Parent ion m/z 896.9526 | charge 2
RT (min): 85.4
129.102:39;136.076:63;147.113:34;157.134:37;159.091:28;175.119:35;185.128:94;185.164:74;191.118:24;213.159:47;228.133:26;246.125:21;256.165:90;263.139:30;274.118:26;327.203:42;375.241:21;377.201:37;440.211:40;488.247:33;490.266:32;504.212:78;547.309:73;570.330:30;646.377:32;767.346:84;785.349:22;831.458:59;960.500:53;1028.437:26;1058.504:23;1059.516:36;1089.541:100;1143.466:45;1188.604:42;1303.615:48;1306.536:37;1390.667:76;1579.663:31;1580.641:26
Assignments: y1 (147.113) | y3 (377.201) | y5 (547.309) | y6 (646.377) | y8 (831.458) | y9 (960.500) | y10 (1089.541) | y11 (1188.604) | y13 (1390.667) | b2 (185.128) | b3 (256.165) | b5 (490.266) | b13 (1303.615) | y1-18 (129.102) | a2 (157.134) | int(QV) (228.133)
Candidate peptides:
- IAAFSDVEEGQVGLTEK [99%]
Chemical formula: C78H125N19O29
Precursor error: +0.9 ppm
Cleavages seen: 13 of 16
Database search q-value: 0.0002
Neutral mass: 1791.891 Da

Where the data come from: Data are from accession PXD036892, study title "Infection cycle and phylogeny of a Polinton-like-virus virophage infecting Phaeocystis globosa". Recorded for this sample: method: Q Exactive HF. Proteolysis was carried out with trypsin. For these spectra the fragmentation method was HCD.